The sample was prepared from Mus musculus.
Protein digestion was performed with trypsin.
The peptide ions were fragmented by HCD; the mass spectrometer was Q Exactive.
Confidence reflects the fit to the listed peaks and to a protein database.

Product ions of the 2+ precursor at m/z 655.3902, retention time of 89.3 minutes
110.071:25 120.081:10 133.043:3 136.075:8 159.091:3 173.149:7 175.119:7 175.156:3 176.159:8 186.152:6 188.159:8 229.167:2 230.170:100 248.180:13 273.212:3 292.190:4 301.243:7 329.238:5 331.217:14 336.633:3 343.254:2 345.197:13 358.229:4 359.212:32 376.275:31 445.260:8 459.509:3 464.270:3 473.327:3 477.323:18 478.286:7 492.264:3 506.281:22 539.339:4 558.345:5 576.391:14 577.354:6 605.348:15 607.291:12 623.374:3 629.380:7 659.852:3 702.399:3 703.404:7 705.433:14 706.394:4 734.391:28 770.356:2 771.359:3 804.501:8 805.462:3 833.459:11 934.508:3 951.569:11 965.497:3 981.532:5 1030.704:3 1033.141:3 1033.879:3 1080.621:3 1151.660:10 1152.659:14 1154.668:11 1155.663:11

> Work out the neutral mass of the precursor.
Mass (neutral) 1308.766 Da, computed as (m/z − 1.00728) × 2.

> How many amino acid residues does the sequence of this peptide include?
Its length is 7 residues.

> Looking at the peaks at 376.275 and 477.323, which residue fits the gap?
Difference 101.048, in line with threonine (T) (residue mass 101.048).

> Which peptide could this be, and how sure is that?
[TMT6plex]-EFLDVTK[TMT6plex]
Probability correct: 95%

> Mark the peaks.
376.275 y1 | 477.323 y2 | 576.391 y3 | 804.501 y5 | 951.569 y6 | 359.212 b1 | 506.281 b2 | 734.391 b4 | 833.459 b5 | 934.508 b6 | 331.217 a1 | 478.286 a2 | 706.394 a4 | 805.462 a5 | 120.081 F immonium | 230.170 whole tag